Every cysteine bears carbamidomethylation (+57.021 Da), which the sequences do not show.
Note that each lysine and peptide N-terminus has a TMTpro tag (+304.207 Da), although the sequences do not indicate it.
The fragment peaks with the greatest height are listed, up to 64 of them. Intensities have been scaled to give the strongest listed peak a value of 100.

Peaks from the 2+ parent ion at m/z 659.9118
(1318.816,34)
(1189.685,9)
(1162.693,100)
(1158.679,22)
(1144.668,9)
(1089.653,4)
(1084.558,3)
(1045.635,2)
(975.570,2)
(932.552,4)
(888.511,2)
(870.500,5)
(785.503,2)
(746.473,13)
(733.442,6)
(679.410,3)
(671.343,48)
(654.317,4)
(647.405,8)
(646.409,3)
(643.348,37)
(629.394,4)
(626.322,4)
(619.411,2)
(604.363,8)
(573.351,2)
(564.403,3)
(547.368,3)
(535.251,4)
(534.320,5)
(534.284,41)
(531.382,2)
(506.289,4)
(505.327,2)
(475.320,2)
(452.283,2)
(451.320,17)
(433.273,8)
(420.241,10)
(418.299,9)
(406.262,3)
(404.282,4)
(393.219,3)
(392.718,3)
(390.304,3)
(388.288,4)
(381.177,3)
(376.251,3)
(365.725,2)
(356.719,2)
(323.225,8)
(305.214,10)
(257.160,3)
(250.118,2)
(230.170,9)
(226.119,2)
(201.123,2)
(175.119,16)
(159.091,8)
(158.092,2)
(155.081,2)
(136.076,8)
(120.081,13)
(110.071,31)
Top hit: TQLVWLVR
Estimated confidence: 0.90
Modifications: only the fixed ones; Formula: C56[13C]7H104N14[15N]2O14; Monoisotopic mass: 1317.8093 Da; Matched intensity: 20%; Cleavages seen: 7 of 7; Source protein: Integrator complex subunit 3 (Ints3, Q7TPD0); Location: 142-149; Organism: Mus musculus; Measured neutral mass: 1317.809 Da; Order not fixed by the main ion series: none
Explained peaks: prec 1318.82, y1 175.12, b4 746.47, cleaved tag 305.21, b3 647.41, immonium W 159.09, b2 534.32, b5 932.55, b3-H2O 629.39, b1 406.26, y2-NH3 257.16, y4 573.35, y1-NH3 158.09, b6 1045.64, y6 785.50, a3 619.41

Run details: Taxonomy: Mus musculus. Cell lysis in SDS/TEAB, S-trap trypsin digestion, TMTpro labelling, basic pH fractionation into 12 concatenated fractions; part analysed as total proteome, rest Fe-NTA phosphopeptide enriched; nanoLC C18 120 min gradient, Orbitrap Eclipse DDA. Recorded for this sample: material: chondrocytes; extract: total protein (unenriched); fraction: 07. The peptides result from digestion with trypsin.